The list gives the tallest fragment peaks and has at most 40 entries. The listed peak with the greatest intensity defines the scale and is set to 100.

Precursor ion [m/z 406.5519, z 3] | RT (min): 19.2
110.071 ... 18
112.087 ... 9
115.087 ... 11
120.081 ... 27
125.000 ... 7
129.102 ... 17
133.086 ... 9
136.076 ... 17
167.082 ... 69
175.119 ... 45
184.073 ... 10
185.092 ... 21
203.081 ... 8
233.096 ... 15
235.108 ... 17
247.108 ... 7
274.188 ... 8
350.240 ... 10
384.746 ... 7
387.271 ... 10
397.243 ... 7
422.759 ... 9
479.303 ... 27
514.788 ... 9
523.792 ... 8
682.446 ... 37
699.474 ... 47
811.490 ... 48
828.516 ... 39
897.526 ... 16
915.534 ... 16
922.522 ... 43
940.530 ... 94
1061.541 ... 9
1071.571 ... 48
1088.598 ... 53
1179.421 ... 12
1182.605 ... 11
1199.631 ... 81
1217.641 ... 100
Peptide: EMEERRIVR - confident
Mass error: -0.6 ppm
Backbone bonds with an ion: 6 of 8
Protein's organism: Homo sapiens
Residues the ladder does not order: M2-E3
Labelled peaks: immonium R-NH3 (112.09); y1 (175.12); a2 (233.10); y2 (274.19); y5^2 (350.24); y3 (387.27); y5-NH3 (682.45); y5 (699.47); y6-NH3 (811.49); y6 (828.52); y7-NH3 (940.53); y8-NH3 (1071.57); y8 (1088.60); precursor (1217.64)

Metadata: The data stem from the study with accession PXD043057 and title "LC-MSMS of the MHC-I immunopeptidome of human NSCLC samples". The origin of the sample is Homo sapiens. The peptides were measured without protease digestion. The peptides were measured on orbitrap.